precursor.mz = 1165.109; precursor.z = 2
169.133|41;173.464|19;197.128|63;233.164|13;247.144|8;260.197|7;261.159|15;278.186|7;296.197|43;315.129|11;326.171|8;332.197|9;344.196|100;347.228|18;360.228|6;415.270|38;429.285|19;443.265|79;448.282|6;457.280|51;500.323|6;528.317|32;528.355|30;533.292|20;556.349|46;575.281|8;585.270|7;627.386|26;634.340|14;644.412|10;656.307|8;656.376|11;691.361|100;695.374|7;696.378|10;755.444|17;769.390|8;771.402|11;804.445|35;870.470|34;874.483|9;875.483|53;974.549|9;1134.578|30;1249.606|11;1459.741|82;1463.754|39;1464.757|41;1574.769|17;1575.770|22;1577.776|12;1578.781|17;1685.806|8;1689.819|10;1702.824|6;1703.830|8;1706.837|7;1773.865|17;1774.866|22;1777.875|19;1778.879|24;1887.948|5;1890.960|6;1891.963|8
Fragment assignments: 260.197 y2+, 347.228 y3+, 533.292 y5+, 634.340 y6+, 691.361 y7+, 804.445 y8+, 875.483 y9+, 974.549 y10+, 1134.578 y11+, 1249.606 y12+, 1459.741 y14+, 1574.769 y15+, 1702.824 y16+, 1773.865 y17+, 197.128 b2+, 296.197 b3+, 443.265 b4+, 556.349 b5+, 627.386 b6+, 755.444 b7+, 870.470 b8+, 1685.806 y16-NH3+, 278.186 b3-H2O+, 169.133 a2+, 415.270 a4+, 528.355 a5+, 233.164 int(FI-CO), 247.144 int(VF), 261.159 int(FI), 315.129 int(AQD), 326.171 int(DPL), 332.197 int(FIA), 344.196 int(PVF), 360.228 int(VFI), 457.280 int(PVFI), 528.317 int(PVFIA), 585.270 int(PLDC[Carbamidomethyl]V), 656.307 int(PLDC[Carbamidomethyl]VA), 656.376 int(PVFIAQ), 1575.770 y15+ 13C, 1703.830 y16+ 13C, 1774.866 y17+ 13C
Putative IDs:
1. VPVFIAQDPLDC[Carbamidomethyl]VAIGTGESLK [secure, 99%]
PTMs: carbamidomethylation on C12
Backbone bonds with an ion: 17 of 21
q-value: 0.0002
Order not shown by the fragments: V1-P2, P9-L10, G18-E19, L21-K22

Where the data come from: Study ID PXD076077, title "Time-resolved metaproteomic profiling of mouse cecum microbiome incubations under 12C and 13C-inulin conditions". The peptides result from digestion with trypsin. The spectra come from Orbitrap Fusion, and fragmentation was by HCD.